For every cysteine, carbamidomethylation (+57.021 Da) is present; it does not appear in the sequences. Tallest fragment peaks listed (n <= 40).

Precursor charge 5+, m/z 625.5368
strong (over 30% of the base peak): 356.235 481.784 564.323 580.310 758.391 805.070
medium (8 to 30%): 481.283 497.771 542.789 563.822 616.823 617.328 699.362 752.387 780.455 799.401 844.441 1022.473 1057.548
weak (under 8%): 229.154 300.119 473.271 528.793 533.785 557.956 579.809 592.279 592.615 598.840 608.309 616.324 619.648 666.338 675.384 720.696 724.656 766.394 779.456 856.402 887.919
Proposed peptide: ENRTDAEKAIRTLDSQVSVPSDPRGRLL (about even, 60%)
Fragment annotation: PSD internal at 300.119, y6^2 at 356.235, y11^2 at 598.840, b22^3 at 805.070, b19^2 at 1057.548

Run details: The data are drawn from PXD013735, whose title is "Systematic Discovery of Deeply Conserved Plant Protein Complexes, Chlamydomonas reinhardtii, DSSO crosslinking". Organism(s): Chlamydomonas reinhardtii. Sample details: run type: fraction series; strain: UTEX 90; material: whole-cell native extract; treatment: DSSO crosslinking (0.5 mM, 1 hour); extract: size exclusion chromatography fraction of native extract; fraction: SEC fraction 14. Digestion enzyme: chymotrypsin. How were the spectra acquired? On Orbitrap Fusion Lumos, using CID.